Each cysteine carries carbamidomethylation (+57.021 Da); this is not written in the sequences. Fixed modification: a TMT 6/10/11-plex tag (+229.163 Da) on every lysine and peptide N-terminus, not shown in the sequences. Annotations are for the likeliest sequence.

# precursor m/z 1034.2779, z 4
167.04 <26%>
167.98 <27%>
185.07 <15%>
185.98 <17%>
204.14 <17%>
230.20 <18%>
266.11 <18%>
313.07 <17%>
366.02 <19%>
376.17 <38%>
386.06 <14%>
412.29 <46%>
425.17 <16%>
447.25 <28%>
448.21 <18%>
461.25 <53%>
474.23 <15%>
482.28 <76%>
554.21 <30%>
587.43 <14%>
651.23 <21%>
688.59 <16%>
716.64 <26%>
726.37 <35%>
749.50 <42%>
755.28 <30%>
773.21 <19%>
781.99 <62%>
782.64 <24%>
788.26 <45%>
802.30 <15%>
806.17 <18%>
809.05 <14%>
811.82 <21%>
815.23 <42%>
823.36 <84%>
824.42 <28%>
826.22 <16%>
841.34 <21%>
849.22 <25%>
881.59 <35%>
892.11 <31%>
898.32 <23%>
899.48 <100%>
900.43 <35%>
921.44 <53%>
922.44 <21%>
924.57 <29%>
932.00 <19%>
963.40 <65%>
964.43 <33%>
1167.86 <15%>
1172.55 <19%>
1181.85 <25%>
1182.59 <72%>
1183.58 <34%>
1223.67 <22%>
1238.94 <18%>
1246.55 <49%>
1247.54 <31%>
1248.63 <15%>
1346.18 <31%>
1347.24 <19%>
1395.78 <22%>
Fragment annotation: none
Top candidate: unknown

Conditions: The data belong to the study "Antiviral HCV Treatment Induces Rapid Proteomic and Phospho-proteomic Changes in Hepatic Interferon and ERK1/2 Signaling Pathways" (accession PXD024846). Sample organism: Homo sapiens. The sample: material: liver biopsy; clinical group: chronic hepatitis C virus infection; treatment: before and after direct-acting antiviral therapy mixed in TMT plex. Acquired on Orbitrap Fusion. Fragment tolerance: 0.5 m/z.